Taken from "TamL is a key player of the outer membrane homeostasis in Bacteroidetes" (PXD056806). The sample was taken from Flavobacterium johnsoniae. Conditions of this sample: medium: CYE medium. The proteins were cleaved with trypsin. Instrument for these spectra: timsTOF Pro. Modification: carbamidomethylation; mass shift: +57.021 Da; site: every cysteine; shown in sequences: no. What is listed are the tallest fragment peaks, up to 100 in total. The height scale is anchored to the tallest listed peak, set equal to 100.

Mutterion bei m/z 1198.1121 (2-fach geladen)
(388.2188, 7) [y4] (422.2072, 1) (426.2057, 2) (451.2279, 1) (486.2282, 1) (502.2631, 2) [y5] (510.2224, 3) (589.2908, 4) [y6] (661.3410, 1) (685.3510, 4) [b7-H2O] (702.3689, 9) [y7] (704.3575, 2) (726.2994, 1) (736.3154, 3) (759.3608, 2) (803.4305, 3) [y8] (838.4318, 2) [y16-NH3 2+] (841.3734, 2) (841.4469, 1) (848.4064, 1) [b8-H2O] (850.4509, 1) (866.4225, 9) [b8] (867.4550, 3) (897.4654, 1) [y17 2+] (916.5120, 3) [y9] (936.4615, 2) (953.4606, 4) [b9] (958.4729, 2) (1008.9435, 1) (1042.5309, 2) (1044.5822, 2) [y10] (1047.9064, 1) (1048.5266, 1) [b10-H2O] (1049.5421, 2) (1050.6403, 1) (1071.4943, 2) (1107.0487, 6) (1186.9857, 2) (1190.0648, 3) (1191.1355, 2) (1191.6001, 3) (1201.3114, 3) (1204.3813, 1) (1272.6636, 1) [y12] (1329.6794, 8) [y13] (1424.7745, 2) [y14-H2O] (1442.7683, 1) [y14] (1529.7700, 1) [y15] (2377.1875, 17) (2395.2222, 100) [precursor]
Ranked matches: {"ALQSTTTYSIGNNQLTLSNPSGK": "99%"}
Modified residues: none; Elemental formula: C101H167N29O38; Calculated monoisotopic mass: 2394.2027 Da; Error: +2.9 ppm; Explained intensity: 69%; Cleavages seen: 12 of 22; Organism: Flavobacterium johnsoniae; Precursor neutral mass: 2394.210 Da